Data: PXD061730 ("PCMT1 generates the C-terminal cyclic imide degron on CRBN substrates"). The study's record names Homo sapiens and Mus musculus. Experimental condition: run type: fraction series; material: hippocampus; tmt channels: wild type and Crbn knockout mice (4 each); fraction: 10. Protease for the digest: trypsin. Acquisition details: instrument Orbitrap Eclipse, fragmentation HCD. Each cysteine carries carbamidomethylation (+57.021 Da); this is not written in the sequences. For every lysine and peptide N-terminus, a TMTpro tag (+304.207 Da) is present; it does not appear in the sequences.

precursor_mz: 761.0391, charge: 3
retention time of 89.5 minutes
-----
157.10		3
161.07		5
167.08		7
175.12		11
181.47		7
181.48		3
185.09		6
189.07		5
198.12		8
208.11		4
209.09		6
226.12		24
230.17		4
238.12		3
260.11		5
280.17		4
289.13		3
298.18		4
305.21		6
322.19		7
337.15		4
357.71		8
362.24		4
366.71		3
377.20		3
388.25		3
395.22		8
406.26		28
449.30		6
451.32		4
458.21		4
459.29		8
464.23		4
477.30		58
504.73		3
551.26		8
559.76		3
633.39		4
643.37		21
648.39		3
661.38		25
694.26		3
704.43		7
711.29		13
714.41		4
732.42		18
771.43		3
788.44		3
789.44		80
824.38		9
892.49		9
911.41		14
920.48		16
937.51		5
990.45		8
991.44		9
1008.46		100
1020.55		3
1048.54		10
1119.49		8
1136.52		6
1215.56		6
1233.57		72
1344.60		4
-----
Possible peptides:
1) TAPSAGMQPQPSLCSSAMR | confident, 99%
Chemical formula: C87[13C]7H158N26[15N]2O31S3
Calculated mass: 2280.0985 Da
Intensity explained: 90%
Cleavages seen: 16 of 18
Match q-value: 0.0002
Measured neutral mass: 2280.095 Da
Explained peaks: {"y1": 175.12, "y3": 377.20, "y4": 464.23, "y5": 551.26, "y6": 711.29, "y7": 824.38, "y8": 911.41, "y9": 1008.46, "y9 2+": 504.73, "y10": 1136.52, "y11": 1233.57, "b1": 406.26, "b2": 477.30, "b4": 661.38, "b5": 732.42, "b6": 789.44, "b7": 920.48, "b8": 1048.54, "y2-NH3": 289.13, "y6-NH3": 694.26, "y9-H2O": 990.45, "y9-NH3": 991.44, "y10-NH3": 1119.49, "y10-H2O 2+": 559.76, "y11-H2O": 1215.56, "y12-NH3": 1344.60, "b2-H2O": 459.29, "b4-H2O": 643.37, "b5-H2O": 714.41, "b6-H2O": 771.43, "a2": 449.30, "a4": 633.39, "a5": 704.43, "a7": 892.49, "a8": 1020.55, "internal PS-CO": 157.10, "internal GM-CO": 161.07, "internal PS-H2O": 167.08, "internal PS": 185.09, "internal GM": 189.07, "internal QP-CO": 198.12, "internal QP": 226.12, "internal MQ": 260.11, "internal PSL-H2O": 280.17, "internal PSL": 298.18, "internal PSLC": 458.21, "tag ion": 305.21}